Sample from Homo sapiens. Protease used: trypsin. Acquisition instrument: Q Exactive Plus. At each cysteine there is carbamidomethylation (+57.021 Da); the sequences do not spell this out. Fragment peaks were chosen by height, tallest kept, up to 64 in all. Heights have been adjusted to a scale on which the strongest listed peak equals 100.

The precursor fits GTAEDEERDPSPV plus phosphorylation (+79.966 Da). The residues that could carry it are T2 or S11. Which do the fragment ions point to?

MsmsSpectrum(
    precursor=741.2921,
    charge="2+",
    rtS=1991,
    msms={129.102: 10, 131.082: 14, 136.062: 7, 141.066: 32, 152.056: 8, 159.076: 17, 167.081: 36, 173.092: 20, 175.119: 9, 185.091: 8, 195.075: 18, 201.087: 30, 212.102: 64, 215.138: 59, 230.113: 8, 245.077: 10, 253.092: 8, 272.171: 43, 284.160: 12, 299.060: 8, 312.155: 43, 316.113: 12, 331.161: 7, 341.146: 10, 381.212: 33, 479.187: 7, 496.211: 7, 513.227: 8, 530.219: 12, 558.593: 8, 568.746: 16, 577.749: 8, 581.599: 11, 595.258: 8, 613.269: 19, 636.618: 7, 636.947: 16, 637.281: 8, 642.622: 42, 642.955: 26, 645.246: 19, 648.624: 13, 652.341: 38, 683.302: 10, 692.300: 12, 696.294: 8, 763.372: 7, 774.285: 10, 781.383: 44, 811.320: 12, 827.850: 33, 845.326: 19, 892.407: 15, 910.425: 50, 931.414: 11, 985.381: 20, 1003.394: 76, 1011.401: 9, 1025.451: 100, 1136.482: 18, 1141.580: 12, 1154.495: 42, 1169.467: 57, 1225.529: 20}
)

Evidence: b2 at 159.076, b3 at 230.113 and b9 at 1003.394. Fits S11. Does not fit T2. GTAEDEERDPS(ph)PV, with S11 as the site.

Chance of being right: 99%
Peak annotations:
131.082,a2
141.066,b2-H2O
159.076,b2
173.092,int. TA
201.087,int. AE
212.102,b3-H2O
215.138,y2
230.113,b3
245.077,int. ED
284.160,y3-H3PO4
316.113,int. AED
341.146,b4-H2O
381.212,y4-H3PO4
479.187,y4
513.227,y9-H3PO4²⁺
530.219,int. DEER
577.749,y10-H3PO4²⁺
613.269,y11-H3PO4²⁺
652.341,y6-H3PO4
692.300,prec-H3PO4²⁺
781.383,y7-H3PO4
910.425,y8-H3PO4
985.381,b9-H2O
1003.394,b9
1025.451,y9-H3PO4
1154.495,y10-H3PO4
1169.467,b11-H3PO4
1225.529,y11-H3PO4